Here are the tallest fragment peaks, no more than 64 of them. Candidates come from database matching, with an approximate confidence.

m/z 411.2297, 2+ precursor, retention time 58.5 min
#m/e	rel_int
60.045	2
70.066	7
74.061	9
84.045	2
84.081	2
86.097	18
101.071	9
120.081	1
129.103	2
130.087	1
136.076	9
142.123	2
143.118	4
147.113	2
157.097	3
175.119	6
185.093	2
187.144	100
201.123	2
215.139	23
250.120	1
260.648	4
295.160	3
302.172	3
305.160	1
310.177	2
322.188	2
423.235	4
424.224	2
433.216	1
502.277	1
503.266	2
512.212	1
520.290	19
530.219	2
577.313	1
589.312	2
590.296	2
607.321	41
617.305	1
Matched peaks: 175.119: y(1) | 322.188: y(2) | 423.235: y(3) | 520.290: y(4) | 260.648: y(4)++ | 607.321: y(5) | 215.139: b(2) | 302.172: b(3) | 305.160: y(2)-NH3 | 502.277: y(4)-H2O | 503.266: y(4)-NH3 | 589.312: y(5)-H2O | 590.296: y(5)-NH3 | 295.160: y(5)-H2O++ | 74.061: a(1) | 187.144: a(2) | 157.097: SP-CO internal | 185.093: SP internal | 201.123: LS internal | 60.045: S immonium | 70.066: P immonium | 86.097: L/I immonium | 120.081: F immonium
Peptide candidates:
1) TLSPTFR (confidence 99%)
Formula: C37H60N10O11 | Calculated monoisotopic mass: 820.4443 Da | Precursor mass error: +0.7 ppm | Explained intensity: 85% | Backbone bonds with an ion: 5 of 6 | Protein match: Uncharacterized protein (LtaPh_3634500, A0A640KUI5) | Position in protein: 90-96 | Observed mass: 820.445 Da | Residues whose order the peaks leave open: T1-L2

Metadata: The study covers Leishmania tarentolae and Trypanosoma cruzi cruzi. Protein cleavage by trypsin. The data come from Q Exactive.